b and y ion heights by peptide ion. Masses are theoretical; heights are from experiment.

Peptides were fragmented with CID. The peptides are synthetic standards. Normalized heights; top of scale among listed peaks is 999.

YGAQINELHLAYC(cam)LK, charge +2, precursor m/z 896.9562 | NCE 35
260.197 11 y2
292.129 52 b3
420.188 211 b4
420.228 211 y3
509.281 13 y8++
533.272 95 b5
570.296 13 b10++
573.802 2 y9++
583.291 396 y4
605.814 34 b11++
630.824 63 y10++
647.315 65 b6
654.328 480 y5
687.346 113 b12++
687.366 113 y11++
751.395 183 y12++
767.361 602 b13++
767.412 602 y6
776.357 152 b7
786.914 317 y13++
815.424 233 y14++
823.903 84 b14++
889.441 94 b8
904.471 417 y7
1017.555 423 y8
1026.500 278 b9
1139.584 405 b10
1146.598 260 y9
1210.621 451 b11
1260.641 999 y10
1373.685 508 b12
1373.725 508 y11
1501.783 19 y12
1533.715 71 b13
1572.820 15 y13
1629.842 18 y14
1646.800 102 b14

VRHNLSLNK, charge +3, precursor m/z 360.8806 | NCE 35
131.081 4 y2++
147.113 89 y1
187.624 9 y3++
197.121 63 b3++
231.140 11 y4++
254.143 632 b4++
256.177 52 b2
261.156 102 y2
310.685 605 b5++
344.703 96 y6++
354.201 225 b6++
374.240 196 y3
393.236 239 b3
410.743 103 b7++
413.233 95 y7++
461.272 999 y4
467.764 203 b8++
491.283 77 y8++
507.279 284 b4
574.356 113 y5
620.363 37 b5
688.399 35 y6
707.395 17 b6
820.479 13 b7
825.458 1 y7

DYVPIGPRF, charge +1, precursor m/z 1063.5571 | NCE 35
322.187 1 y2
378.166 3 b3
419.240 7 y3
475.219 4 b4
476.262 18 y4
588.303 2 b5
589.346 3 y5
645.324 1 b6
686.398 60 y6
742.377 1 b7
785.467 29 y7
898.478 62 b8
948.530 999 y8

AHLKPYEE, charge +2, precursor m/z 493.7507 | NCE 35
148.060 48 y1
209.103 523 b2
277.103 18 y2
322.187 302 b3
355.703 13 b6++
389.703 11 y6++
420.224 307 b7++
440.166 9 y3
450.282 49 b4
458.232 476 y7++
537.219 222 y4
547.335 7 b5
665.314 353 y5
710.398 130 b6
778.398 999 y6
839.441 220 b7
915.457 2 y7

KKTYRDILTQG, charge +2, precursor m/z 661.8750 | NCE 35
204.098 44 y2
257.197 41 b2
305.146 109 y3
339.208 3 b5++
358.245 12 b3
396.722 2 b6++
401.725 1 y7++
418.230 38 y4
453.264 18 b7++
509.806 69 b8++
521.308 10 b4
531.314 73 y5
560.330 302 b9++
597.828 440 y10++
624.359 999 b10++
646.341 16 y6
677.409 51 b5
792.436 211 b6
802.442 30 y7
905.520 155 b7
965.505 90 y8
1018.604 371 b8
1066.553 368 y9
1119.652 129 b9
1194.648 87 y10

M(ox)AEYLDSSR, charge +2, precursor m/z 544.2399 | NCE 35
175.119 14 y1
219.080 330 b2
262.151 60 y2
289.151 5 y5++
348.122 471 b3
349.183 245 y3
435.204 10 y7++
464.210 471 y4
470.722 1 y8++
511.186 242 b4
577.294 460 y5
624.270 185 b5
739.297 108 b6
740.357 999 y6
826.329 22 b7
869.400 614 y7
913.361 8 b8
940.437 71 y8

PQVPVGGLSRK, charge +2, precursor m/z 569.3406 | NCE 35
226.119 313 b2
303.214 3 y2
309.190 2 y6++
325.187 306 b3
390.246 12 y3
407.251 22 y8++
422.240 25 b4
456.785 81 y9++
496.288 46 b10++
503.330 8 y4
520.814 50 y10++
521.308 50 b5
560.352 418 y5
578.330 9 b6
617.373 57 y6
635.351 9 b7
716.441 20 y7
748.435 17 b8
813.494 999 y8
835.467 6 b9
912.562 204 y9
991.568 31 b10
1040.621 3 y10

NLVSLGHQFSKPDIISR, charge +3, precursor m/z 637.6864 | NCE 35
188.121 1 y3++
228.134 47 b2
262.151 4 y2
302.177 2 y5++
327.203 75 b3
350.703 18 y6++
361.203 2 b7++
375.235 7 y3
414.235 18 b4
425.233 4 b8++
458.267 7 y8++
488.319 49 y4
527.319 10 b5
531.801 15 y9++
542.283 6 b10++
584.340 24 b6
595.830 41 y10++
603.346 107 y5
606.330 24 b11++
664.359 56 y11++
692.870 257 y12++
700.399 143 y6
712.370 26 b13++
721.399 12 b7
749.412 134 y13++
768.912 14 b14++
792.928 999 y14++
825.454 12 b15++
828.494 12 y7
842.462 925 y15++
849.458 12 b8
899.005 10 y16++
915.526 13 y8
996.526 14 b9
1062.594 13 y9
1083.558 19 b10
1190.653 5 y10
1211.653 7 b11
1308.706 1 b12
1384.733 1 y12
1497.817 1 y13

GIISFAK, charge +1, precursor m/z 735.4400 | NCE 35
218.150 62 y2
284.197 48 b3
365.218 275 y3
371.229 98 b4
452.250 781 y4
518.297 296 b5
565.334 999 y5
589.334 456 b6
678.419 49 y6